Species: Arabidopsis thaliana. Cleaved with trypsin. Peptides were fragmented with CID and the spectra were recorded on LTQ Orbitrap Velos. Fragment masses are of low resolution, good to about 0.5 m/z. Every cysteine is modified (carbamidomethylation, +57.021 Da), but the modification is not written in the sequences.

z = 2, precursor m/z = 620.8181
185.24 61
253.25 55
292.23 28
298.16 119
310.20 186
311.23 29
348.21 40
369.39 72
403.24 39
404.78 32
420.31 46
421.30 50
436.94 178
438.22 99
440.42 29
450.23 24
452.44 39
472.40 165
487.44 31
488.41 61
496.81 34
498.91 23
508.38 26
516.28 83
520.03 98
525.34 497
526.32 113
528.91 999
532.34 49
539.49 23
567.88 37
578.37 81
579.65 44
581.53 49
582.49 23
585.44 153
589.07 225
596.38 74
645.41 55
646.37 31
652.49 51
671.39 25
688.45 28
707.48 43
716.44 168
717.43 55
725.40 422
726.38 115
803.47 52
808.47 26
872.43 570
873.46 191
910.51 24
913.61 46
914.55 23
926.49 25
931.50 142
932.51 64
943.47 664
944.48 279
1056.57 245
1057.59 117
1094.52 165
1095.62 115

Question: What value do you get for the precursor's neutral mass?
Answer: From (m/z − 1.00728) × 2 we get 1239.622 Da.

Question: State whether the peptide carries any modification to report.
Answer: Yes. Modification(s): oxidation on M5.

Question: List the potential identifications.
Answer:
1. ALLAM(ox)EASQYK - 99%

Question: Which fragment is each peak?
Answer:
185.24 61 b2
253.25 55 unassigned
292.23 28 y2-H2O
298.16 119 b3
310.20 186 y2
311.23 29 unassigned
348.21 40 unassigned
369.39 72 b4
403.24 39 unassigned
404.78 32 unassigned
420.31 46 y3-H2O
421.30 50 y3-NH3
436.94 178 y7++
438.22 99 y3
440.42 29 unassigned
450.23 24 unassigned
452.44 39 unassigned
472.40 165 y8++
487.44 31 unassigned
488.41 61 unassigned
496.81 34 unassigned
498.91 23 unassigned
508.38 26 y4-NH3
516.28 83 b5
520.03 98 y9-H2O++
525.34 497 y4
526.32 113 y4 M+1
528.91 999 y9++
532.34 49 unassigned
539.49 23 unassigned
567.88 37 unassigned
578.37 81 y5-H2O
579.65 44 unassigned
581.53 49 unassigned
582.49 23 unassigned
585.44 153 y10++
589.07 225 unassigned
596.38 74 y5
645.41 55 b6
646.37 31 unassigned
652.49 51 unassigned
671.39 25 unassigned
688.45 28 a7
707.48 43 unassigned
716.44 168 b7
717.43 55 b7 M+1
725.40 422 y6
726.38 115 y6 M+1
803.47 52 b8
808.47 26 unassigned
872.43 570 y7
873.46 191 y7 M+1
910.51 24 unassigned
913.61 46 b9-H2O
914.55 23 unassigned
926.49 25 y8-NH3
931.50 142 b9
932.51 64 b9 M+1
943.47 664 y8
944.48 279 y8 M+1
1056.57 245 y9
1057.59 117 y9 M+1
1094.52 165 b10
1095.62 115 b10 M+1

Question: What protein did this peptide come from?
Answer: (thale cress) hypothetical protein (AT9943_LOCUS7539, A0A7G2EAQ3), residues 63 to 73 (shared; other genes: 5).

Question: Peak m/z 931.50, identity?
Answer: The ion b9 accounts for m/z 931.50: the first 9 residues (ALLAMEASQ), charge 1+.

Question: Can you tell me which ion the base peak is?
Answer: The signal at m/z 528.91 corresponds to y9++, namely the last 9 residues (LAMEASQYK), charge 2+.